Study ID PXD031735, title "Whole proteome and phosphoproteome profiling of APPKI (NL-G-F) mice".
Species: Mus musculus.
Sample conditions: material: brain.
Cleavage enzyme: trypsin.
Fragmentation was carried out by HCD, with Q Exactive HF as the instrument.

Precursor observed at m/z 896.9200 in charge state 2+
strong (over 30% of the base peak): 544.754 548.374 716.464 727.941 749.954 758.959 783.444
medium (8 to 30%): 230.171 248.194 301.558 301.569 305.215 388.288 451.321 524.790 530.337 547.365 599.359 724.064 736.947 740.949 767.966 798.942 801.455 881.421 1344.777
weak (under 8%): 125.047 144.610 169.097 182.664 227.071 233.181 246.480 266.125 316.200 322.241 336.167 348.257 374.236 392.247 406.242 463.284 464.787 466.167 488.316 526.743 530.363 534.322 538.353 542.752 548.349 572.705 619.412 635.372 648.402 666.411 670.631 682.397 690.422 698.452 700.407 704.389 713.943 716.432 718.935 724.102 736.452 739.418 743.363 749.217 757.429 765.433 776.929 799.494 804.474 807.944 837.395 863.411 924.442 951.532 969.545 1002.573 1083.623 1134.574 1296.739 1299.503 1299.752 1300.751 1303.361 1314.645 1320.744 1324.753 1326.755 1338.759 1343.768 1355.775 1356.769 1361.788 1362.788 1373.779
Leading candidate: (+304.21)-SRS(+79.97)T(+79.97)T(+79.97)PAPK(+304.21)
ID confidence: very likely, 95%
Modified residues: a TMTpro tag on the N-terminus, phosphorylation on S3, phosphorylation on T4, phosphorylation on T5 and a TMTpro tag on K9; Chemical formula: C55[13C]14H122N15[15N]4O29P3; Calculated mass: 1791.8220 Da; Error: +1.9 ppm; Protein: Serine/arginine repetitive matrix protein 2 (Srrm2, Q8BTI8); Position in protein: 248-256; Protein's organism: Mus musculus; Measured neutral mass: 1791.825 Da; Residues the ladder does not order: S3-T5
Fragment annotation:
451.32  y(1)
548.37  y(2)
619.41  y(3)
716.46  y(4)
392.25  b(1)
548.35  b(2)
530.36  y(2)-H2O
698.45  y(4)-H2O
799.49  y(5)-H3PO4
530.34  b(2)-H2O
305.22  tag ion